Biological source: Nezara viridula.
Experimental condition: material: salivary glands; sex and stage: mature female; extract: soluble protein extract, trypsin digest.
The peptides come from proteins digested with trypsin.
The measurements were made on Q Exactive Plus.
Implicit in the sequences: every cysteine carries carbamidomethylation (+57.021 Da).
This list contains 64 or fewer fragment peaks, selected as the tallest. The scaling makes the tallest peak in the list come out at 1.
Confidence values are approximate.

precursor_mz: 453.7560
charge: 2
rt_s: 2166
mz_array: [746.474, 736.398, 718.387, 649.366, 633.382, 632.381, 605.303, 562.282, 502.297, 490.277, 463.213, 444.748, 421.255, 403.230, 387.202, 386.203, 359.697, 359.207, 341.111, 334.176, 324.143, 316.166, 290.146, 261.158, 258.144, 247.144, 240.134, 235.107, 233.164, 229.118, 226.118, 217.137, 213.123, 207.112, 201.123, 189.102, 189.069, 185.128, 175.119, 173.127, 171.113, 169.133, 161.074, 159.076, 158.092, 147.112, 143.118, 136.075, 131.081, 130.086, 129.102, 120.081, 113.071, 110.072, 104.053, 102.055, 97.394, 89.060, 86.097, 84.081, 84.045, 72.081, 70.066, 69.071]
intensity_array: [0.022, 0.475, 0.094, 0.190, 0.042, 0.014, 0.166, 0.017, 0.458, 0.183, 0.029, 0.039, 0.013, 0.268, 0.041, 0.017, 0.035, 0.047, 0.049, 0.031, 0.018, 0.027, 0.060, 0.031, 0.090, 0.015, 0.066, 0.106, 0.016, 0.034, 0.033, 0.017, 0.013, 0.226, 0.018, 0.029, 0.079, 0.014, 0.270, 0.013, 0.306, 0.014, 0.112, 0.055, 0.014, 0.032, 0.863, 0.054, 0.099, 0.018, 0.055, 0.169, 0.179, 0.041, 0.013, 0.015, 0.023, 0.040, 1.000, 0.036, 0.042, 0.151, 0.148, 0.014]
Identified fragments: 175.119 -> y1 | 290.146 -> y2 | 403.230 -> y3 | 502.297 -> y4 | 649.366 -> y5 | 736.398 -> y6 | 171.113 -> b2 | 258.144 -> b3 | 158.092 -> y1-NH3 | 386.203 -> y3-NH3 | 718.387 -> y6-H2O | 359.697 -> y6-H2O^2 | 240.134 -> b3-H2O | 387.202 -> b4-H2O | 143.118 -> a2 | 444.748 -> precursor-H2O^2 | 173.127 -> internal-LS-CO | 201.123 -> internal-LS | 207.112 -> internal-SF-CO | 229.118 -> internal-LD | 235.107 -> internal-SF | 247.144 -> internal-FV | 316.166 -> internal-SFV-H2O | 334.176 -> internal-SFV | 72.081 -> Imm-V | 86.097 -> Imm-L/I | 120.081 -> Imm-F
Best candidate: GLSFVLDR (99%)
PTMs: none; Formula: C41H67N11O12; Error: +0.4 ppm; Share of listed intensity explained: 74%; Backbone bonds with an ion: 6 of 7; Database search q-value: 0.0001; Protein match: UBX domain-containing protein (NEZAVI_LOCUS3729, A0A9P0E350); Protein positions: 235-242; Precursor neutral mass: 905.497 Da; Stretches of unproven order: G1-L2